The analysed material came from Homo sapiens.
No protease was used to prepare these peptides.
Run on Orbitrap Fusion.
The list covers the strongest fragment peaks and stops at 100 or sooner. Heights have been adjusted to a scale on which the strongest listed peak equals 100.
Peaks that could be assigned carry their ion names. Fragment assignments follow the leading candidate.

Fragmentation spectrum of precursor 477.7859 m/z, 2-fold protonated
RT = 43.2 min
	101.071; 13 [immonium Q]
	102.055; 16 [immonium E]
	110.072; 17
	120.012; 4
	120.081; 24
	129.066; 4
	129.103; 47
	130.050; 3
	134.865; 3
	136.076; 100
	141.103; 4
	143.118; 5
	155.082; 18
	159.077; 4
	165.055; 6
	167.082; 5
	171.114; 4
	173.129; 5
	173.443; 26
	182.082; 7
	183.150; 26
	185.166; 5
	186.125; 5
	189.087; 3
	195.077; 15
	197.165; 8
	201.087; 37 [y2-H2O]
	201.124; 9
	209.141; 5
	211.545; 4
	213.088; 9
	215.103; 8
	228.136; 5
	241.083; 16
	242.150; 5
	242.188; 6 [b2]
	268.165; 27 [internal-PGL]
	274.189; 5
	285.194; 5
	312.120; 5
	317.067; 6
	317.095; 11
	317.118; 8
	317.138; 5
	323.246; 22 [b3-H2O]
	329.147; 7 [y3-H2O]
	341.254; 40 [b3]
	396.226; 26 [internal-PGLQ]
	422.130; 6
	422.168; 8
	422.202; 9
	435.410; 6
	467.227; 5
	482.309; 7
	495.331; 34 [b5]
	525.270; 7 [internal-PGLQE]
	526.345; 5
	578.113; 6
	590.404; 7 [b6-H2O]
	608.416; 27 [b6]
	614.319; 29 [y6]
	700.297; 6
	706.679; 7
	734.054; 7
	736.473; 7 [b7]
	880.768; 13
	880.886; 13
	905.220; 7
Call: KLVPGLQEA
Confidence: very high, 99%
Mods: none; Formula: C43H75N11O13; Mass error: +2.8 ppm; Intensity explained: 35%; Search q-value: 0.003; Protein: Polycomb group RING finger protein 3 (PCGF3, Q3KNV8); Residues: 80-88; Organism: Homo sapiens; Precursor neutral mass: 953.557 Da; Stretches of unproven order: K1-L2, P4-G5, E8-A9